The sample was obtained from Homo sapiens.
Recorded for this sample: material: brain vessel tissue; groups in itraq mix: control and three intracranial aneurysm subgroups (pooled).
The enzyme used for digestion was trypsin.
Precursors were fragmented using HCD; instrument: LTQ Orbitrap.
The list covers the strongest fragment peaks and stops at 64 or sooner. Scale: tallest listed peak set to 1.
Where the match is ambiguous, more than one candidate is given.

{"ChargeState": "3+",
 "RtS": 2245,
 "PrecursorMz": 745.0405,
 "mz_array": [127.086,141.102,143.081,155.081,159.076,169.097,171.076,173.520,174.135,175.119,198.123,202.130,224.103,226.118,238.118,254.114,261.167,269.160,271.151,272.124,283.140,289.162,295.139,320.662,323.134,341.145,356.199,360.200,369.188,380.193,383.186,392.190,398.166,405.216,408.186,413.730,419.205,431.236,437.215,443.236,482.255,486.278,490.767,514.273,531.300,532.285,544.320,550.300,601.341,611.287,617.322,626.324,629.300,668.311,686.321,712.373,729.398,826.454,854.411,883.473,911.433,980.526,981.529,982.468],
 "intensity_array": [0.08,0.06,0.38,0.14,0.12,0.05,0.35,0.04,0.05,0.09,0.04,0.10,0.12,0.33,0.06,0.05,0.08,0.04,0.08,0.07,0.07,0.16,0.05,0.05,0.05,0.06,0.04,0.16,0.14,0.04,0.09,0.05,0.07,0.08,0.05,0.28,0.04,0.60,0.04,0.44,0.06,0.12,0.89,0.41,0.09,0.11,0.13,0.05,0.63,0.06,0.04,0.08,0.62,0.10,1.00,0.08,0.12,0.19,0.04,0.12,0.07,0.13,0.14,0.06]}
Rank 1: (+144.10)-GSPGADGPAGAP(+15.99)GTPGPQGIAGQR
Confidence: likely
Could also be: nothing close
Fragment ions: 686.32 is b7; 490.77 is y10^2+; 601.34 is y6; 629.30 is b6; 431.24 is y4; 443.24 is b4; 514.27 is b5; 143.08 is int. P(+15.99)G-28; 171.08 is int. P(+15.99)G; 226.12 is int. PQ; 413.73 is y8^2+; 826.45 is y8; 360.20 is y3; 289.16 is b2; 981.53 is y10 isotope; 155.08 is int. PG; 980.53 is y10; 544.32 is y5; 729.40 is y7; 159.08 is int. GT; 883.47 is y9; 486.28 is a5; 532.29 is y11-18^2+; 668.31 is b7-18; 202.13 is b1; 175.12 is y1; 712.37 is y7-17; 127.09 is int. PG-28; 626.32 is y13^2+; 271.15 is b2-18; 405.22 is y8-17^2+; 261.17 is a2; 283.14 is int. GPQ; 911.43 is b10; 398.17 is int. PGADG; 272.12 is int. P(+15.99)GT; 611.29 is b6-18; 141.10 is int. PA-28; 341.15 is int. PGAD; 982.47 is b11; 482.26 is y10-17^2+; 169.10 is int. PA; 174.14 is a1; 254.11 is int. P(+15.99)GT-18; 550.30 is int. PGPQGI; 854.41 is b9; 617.32 is y13-18^2+; 380.19 is int. PGPQ; 437.22 is int. PGPQG; 198.12 is int. PQ-28